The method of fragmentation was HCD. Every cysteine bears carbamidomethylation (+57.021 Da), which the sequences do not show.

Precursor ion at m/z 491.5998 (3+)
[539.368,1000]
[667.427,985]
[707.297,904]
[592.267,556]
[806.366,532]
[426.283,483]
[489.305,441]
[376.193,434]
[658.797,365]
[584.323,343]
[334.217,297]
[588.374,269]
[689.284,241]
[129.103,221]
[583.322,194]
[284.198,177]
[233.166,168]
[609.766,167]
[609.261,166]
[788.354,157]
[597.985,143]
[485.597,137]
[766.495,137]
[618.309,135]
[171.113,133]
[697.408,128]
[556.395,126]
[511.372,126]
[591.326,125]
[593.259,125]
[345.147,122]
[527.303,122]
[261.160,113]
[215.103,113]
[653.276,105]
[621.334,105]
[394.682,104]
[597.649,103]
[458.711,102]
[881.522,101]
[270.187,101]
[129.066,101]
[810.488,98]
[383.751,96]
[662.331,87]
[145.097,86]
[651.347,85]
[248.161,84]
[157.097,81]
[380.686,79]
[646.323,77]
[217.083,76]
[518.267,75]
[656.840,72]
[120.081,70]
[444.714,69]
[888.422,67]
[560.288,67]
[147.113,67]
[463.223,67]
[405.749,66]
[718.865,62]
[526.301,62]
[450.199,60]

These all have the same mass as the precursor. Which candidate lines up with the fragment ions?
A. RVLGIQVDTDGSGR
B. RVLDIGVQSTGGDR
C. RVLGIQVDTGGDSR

Answer: A (RVLGIQVDTDGSGR). b and y ions with a match: 13 for A, 2 for B and 11 for C.

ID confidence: confident, 99%
Assignments:
171.113 internal LG
215.103 internal VD
217.083 internal DT
270.187 b5²⁺
284.198 internal LGI
334.217 b6²⁺
345.147 y7-H2O²⁺
376.193 y4
383.751 b7²⁺
394.682 y8-H2O²⁺
426.283 b4
458.711 y9-H2O²⁺
485.597 precursor-H2O³⁺
511.372 a5
539.368 b5
592.267 y6
621.334 b12²⁺
667.427 b6
689.284 y7-H2O
707.297 y7
766.495 b7
788.354 y8-H2O
806.366 y8
881.522 b8